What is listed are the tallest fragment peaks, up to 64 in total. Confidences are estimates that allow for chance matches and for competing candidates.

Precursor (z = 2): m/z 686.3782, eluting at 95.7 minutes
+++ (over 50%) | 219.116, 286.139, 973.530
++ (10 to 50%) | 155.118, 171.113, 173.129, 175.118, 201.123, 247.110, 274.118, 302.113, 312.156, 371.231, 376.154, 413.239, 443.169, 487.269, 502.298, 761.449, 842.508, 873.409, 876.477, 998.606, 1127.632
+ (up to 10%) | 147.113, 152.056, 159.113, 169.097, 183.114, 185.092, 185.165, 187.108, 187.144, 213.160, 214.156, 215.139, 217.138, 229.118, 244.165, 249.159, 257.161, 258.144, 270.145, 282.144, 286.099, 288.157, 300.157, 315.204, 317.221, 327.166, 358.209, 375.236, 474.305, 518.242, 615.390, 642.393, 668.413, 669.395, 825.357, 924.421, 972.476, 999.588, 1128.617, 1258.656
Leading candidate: LGDLPDSSLVSIR
Confidence in the match: 0.99
Modifications: none
Formula: C59H102N16O21
Calculated mass: 1370.7405 Da
Matched intensity: 41%
Bond coverage: 9 of 12
Organism: Cupriavidus metallidurans
Matched peaks: 171.113 (b2); 175.118 (y1); 258.144 (a3); 270.145 (internal SSL-H2O); 286.139 (b3); 288.157 (internal SSL); 358.209 (y3-NH3); 375.236 (y3); 474.305 (y4); 487.269 (y9^2); 761.449 (y7); 876.477 (y8); 973.530 (y9); 1258.656 (y12)

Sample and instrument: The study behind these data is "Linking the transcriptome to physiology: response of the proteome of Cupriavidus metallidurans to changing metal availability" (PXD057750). This sample is of Cupriavidus metallidurans CH34 origin. Experimental condition: medium: Tris-buffered mineral salt medium with sodium gluconate. Cleaved with trypsin. Spectra from Orbitrap Exploris 480, fragmentation method HCD.